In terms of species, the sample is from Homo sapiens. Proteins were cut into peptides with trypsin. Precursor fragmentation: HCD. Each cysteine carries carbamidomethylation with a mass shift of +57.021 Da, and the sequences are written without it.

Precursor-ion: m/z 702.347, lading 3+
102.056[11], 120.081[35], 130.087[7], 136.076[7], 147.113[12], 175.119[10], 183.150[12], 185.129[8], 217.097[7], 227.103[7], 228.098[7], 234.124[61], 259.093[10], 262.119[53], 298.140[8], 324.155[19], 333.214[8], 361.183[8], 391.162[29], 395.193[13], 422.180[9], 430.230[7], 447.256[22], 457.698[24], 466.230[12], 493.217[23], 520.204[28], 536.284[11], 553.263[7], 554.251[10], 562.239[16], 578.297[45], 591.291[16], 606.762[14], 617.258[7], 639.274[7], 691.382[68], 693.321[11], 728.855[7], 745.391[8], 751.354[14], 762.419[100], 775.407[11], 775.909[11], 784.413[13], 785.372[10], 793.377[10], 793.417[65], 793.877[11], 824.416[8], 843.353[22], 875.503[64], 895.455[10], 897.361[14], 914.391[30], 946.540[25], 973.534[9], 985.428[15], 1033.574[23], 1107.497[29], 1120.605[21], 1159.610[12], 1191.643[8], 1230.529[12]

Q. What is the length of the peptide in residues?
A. 20 residues long.

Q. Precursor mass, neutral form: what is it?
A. From (m/z − 1.00728) × 3 we get 2104.019 Da.

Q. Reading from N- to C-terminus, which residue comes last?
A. Lysine, symbol K.

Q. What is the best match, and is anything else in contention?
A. NFEEPPEAASSALALMNSVK (prob. 0.99)

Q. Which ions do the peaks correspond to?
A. y1 (147.11); y3 (333.21); y4 (447.26); y5 (578.30); y6 (691.38); y7 (762.42); y8 (875.50); y9 (946.54); y10 (1033.57); y11 (1120.61); y12 (1191.64); y16++ (793.42); b2 (262.12); b3 (391.16); b4 (520.20); b5 (617.26); b7 (843.35); b8 (914.39); b9 (985.43); b12 (1230.53); y1-NH3 (130.09); y4-NH3 (430.23); y7-NH3 (745.39); y16-H2O++ (784.41); b8-NH3 (897.36); a2 (234.12); AL internal (185.13); EP internal (227.10); EE internal (259.09); PEA internal (298.14); EPP internal (324.16); PPEA internal (395.19); PPEAA internal (466.23); PPEAAS internal (553.26); imm E (102.06); imm F (120.08)